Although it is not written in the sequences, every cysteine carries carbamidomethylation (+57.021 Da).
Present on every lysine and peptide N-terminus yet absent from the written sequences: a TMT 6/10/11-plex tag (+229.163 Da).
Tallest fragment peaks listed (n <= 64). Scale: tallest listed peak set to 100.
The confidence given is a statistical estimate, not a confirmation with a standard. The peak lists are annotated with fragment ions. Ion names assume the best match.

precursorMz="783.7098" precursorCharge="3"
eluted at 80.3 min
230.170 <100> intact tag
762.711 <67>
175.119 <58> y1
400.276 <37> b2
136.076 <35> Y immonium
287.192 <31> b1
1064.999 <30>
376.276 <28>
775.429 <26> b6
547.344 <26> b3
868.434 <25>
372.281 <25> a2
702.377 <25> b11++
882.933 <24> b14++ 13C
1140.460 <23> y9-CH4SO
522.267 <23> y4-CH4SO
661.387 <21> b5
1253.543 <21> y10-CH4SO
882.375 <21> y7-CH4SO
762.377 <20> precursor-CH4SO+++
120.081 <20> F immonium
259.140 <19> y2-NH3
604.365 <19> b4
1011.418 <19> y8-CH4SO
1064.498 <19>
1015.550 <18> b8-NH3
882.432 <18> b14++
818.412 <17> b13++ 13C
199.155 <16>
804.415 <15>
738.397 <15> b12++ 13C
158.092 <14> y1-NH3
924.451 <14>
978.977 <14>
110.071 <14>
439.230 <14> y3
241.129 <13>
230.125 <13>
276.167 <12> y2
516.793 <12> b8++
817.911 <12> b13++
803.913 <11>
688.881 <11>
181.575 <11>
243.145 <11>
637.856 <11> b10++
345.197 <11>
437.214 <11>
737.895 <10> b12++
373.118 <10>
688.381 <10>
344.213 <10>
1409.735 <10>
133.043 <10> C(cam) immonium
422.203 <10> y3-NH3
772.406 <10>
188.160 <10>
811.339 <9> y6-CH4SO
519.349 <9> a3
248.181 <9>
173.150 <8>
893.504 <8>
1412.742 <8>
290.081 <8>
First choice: GLFGGNTRIEEACEM(+15.99)YTR
Assignment confidence: 99%
Theoretical neutral mass: 2348.1092 Da | Precursor mass error: -0.7 ppm | Backbone bonds with an ion: 15 of 17 | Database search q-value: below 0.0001 | Species: Mus musculus | Observed mass: 2348.108 Da

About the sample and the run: The sample was taken from Mus musculus. Sample conditions: strain: C57BL/6J background; material: hippocampus; time: postnatal day 20; extract: total proteome (phospho-enrichment flow-through), high-pH reversed-phase fraction; tmt mix: 5 control and 5 Ndr1/2 double knockout hippocampi; fraction: high-pH fraction 4. Proteolysis was carried out with trypsin. MS/MS on Orbitrap Eclipse, fragmentation by HCD.